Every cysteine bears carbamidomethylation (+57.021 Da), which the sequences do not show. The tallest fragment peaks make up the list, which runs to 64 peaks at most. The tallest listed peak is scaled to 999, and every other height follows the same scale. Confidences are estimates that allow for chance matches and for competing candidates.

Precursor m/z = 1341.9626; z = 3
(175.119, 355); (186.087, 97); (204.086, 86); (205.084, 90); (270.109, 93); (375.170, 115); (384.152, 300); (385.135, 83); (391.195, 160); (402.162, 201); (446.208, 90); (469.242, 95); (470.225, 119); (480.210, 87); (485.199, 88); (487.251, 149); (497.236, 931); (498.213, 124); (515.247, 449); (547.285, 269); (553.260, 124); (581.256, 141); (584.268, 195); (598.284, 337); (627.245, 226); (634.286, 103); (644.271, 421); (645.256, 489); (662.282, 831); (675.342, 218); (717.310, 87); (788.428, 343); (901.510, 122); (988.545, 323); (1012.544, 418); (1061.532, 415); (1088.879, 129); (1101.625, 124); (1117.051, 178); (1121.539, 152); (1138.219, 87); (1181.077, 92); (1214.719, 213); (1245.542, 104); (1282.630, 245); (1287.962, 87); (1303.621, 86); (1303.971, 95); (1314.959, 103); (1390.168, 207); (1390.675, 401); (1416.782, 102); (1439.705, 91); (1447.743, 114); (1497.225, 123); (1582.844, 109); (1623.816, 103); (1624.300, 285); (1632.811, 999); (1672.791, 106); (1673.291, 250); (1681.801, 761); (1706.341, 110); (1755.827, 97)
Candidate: ESANLM(ox)PGSENVSENAQQPTRS(ph)PSSDLLSILQGVTDR (low); or ESANLM(ox)PGSENVSENAQQPTRSPS(ph)SDLLSILQGVTDR (very low); or ESANLM(ox)PGSENVSENAQQPTRSPSS(ph)DLLSILQGVTDR (very low)
Same sequence; the site is what is uncertain.
Protein's organism: Arabidopsis thaliana | Neutral mass: 4022.866 Da
Labelled peaks for the leading candidate:
m/z 175.119: y1 +R
m/z 391.195: y3 +TD
m/z 547.285: y5 +GV
m/z 675.342: y6 +Q
m/z 788.428: y7 +L
m/z 901.510: y8 +I
m/z 988.545: y9 +S
m/z 1101.625: y10 +L
m/z 1214.719: y11 +L
m/z 1416.782: y13 +SD
m/z 1061.532: y19 2+
m/z 1390.168: y25 2+
m/z 1439.705: y26 2+ +V
m/z 1681.801: y31 2+
m/z 402.162: b4
m/z 515.247: b5 +L
m/z 662.282: b6 +M(ox)
m/z 1245.542: b12
m/z 1582.844: y15-H2O
m/z 1012.544: y19-H3PO4 2+
m/z 1117.051: y20-NH3 2+
m/z 1181.077: y21-NH3 2+
m/z 1447.743: y27-H3PO4 2+
m/z 1632.811: y31-H3PO4 2+
m/z 1672.791: y31-H2O 2+
m/z 1673.291: y31-NH3 2+
m/z 1706.341: y32-H3PO4 2+
m/z 270.109: b3-H2O
m/z 384.152: b4-H2O
m/z 385.135: b4-NH3
m/z 497.236: b5-H2O
m/z 598.284: b6-CH4SO
m/z 644.271: b6-H2O
m/z 645.256: b6-NH3
m/z 487.251: a5
m/z 634.286: a6
m/z 186.087: internal AN
m/z 375.170: internal NLM(ox)
m/z 446.208: internal ANLM(ox)
m/z 485.199: internal PGSEN
m/z 584.268: internal PGSENV
m/z 1390.675: y25 2+ isotope

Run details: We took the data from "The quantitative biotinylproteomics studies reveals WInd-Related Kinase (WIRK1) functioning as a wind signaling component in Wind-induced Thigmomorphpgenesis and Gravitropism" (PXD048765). In terms of species, the sample is from Arabidopsis thaliana. The sample: material: aerial parts; treatment: wind 4 m/s for 5 min; genotype: MKK2-TurboID transgenic. Instrument used: Orbitrap Fusion Lumos.